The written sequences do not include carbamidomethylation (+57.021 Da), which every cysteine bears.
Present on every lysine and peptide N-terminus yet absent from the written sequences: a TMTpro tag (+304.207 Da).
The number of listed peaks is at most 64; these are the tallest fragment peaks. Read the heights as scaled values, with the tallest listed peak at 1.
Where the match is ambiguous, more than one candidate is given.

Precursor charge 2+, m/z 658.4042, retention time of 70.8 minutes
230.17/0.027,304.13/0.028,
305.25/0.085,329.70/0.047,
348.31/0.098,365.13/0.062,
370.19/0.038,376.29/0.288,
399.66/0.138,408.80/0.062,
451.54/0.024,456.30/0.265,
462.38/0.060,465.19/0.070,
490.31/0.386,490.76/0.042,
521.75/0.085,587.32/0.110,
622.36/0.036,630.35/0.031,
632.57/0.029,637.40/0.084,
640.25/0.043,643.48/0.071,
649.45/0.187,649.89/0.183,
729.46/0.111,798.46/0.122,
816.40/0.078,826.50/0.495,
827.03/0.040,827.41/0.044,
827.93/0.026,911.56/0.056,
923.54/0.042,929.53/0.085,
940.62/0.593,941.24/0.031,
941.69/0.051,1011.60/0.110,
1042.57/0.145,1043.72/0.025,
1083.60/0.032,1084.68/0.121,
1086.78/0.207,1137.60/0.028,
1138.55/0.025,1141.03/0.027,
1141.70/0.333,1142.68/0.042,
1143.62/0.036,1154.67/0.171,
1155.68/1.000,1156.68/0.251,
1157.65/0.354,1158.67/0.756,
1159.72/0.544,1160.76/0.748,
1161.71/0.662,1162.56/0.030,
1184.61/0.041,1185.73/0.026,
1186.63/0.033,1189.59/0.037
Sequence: ANPAASLLVR (confident, 99%)
Molecular formula: C52[13C]7H103N15[15N]2O16
Intensity explained: 33%
Protein: Tellurium resistance protein (KY5_6287, A0A291QIN6)
Position in protein: 59-68
Organism: Streptomyces formicae
Order taken from the database: P3-A4, A5-S6
Peak labels: y9 (940.62), y8 (826.50), b2 (490.31), b9 (1141.70), b1 (376.29), precursor-18^2 (649.45), b8 (1042.57), b6-18 (798.46), y7 or b5 (729.46), b3 or y5 (587.32), a1 (348.31), b7 (929.53), b6 (816.40), a2 (462.38), b7-18 (911.56), y6^2 (329.70), b9 iso1 (1142.68), y9-17 (923.54), y3-17 (370.19), a4 (630.35), b8 iso1 (1043.72)

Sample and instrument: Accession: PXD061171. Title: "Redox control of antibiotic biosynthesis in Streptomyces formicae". The sample comes from Streptomyces formicae. Conditions of this sample: material: whole-cell biomass; medium: SFM agar; time: 5 days growth. Proteins were digested with trypsin. Instrument and fragmentation method: Orbitrap Eclipse, CID. Low-resolution MS/MS; allow 0.5 m/z on fragment masses.